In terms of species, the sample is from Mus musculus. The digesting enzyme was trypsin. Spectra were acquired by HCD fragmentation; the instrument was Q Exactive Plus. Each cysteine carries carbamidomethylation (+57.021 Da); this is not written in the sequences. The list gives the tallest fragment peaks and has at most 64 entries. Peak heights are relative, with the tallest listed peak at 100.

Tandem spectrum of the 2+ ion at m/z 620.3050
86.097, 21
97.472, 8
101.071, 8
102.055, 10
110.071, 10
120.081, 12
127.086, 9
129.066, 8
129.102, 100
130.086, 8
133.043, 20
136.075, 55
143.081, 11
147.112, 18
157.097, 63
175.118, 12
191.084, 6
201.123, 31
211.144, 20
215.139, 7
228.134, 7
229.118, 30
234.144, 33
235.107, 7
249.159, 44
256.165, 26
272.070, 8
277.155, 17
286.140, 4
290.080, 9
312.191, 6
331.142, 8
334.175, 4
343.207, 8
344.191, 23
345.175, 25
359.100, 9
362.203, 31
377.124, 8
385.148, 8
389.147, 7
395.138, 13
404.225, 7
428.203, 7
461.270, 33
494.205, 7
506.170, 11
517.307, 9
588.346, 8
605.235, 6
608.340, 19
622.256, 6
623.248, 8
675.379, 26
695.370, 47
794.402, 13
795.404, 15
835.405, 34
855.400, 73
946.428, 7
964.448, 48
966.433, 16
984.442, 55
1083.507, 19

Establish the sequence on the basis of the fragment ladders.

The 2+ precursor at m/z 620.3050 corresponds to a neutral mass of 1238.595 Da.

From a start of water plus a proton (19.018), the y ions read from the C-terminal end:
y1 147.112: +128.094 = K
y2 234.144: +87.032 = S
y3 362.203: +128.059 = Q
y4 461.270: +99.067 = V
y5 608.340: +147.070 = F
y6 695.370: +87.030 = S
y7 855.400: +160.030 = C(+57.02)
y8 984.442: +129.042 = E
y9 1083.507: +99.065 = V
What remains between the final y ion and the whole peptide (MH+)? 156.10 = possibly R, or G + V (order not shown)

b ions read from the N-terminal end; the starting point is a proton (1.007):
b ion 157.097: +156.090 = possibly R, or G + V (order not shown)
b ion 256.165: +99.068 = V

Putting the steps together: <gap 156.090>VECSFVQSK. This is not a full sequence.

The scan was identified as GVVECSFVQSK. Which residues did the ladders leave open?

GV weighs 156.090, for the gap of 156.090.
The peptide's calculated mass is 1238.597 Da.

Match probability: 0.99
Identified fragments: imm. Q 101.07 | imm. E 102.06 | imm. F 120.08 | a2 129.10 | y1-NH3 130.09 | imm. C(cam) 133.04 | y1 147.11 | b2 157.10 | internal VE-CO 201.12 | internal VQ 228.13 | internal VE 229.12 | y2 234.14 | internal SF 235.11 | b3 256.17 | internal EC-H2O 272.07 | internal EC 290.08 | internal SFV 334.18 | y3-H2O 344.19 | y3-NH3 345.18 | y3 362.20 | internal CSF-H2O 377.12 | internal VEC 389.15 | internal CSF 395.14 | y7++ 428.20 | y4 461.27 | internal CSFV 494.21 | y5 608.34 | y6 695.37 | y7 855.40 | y8-H2O 966.43 | y8 984.44 | y9 1083.51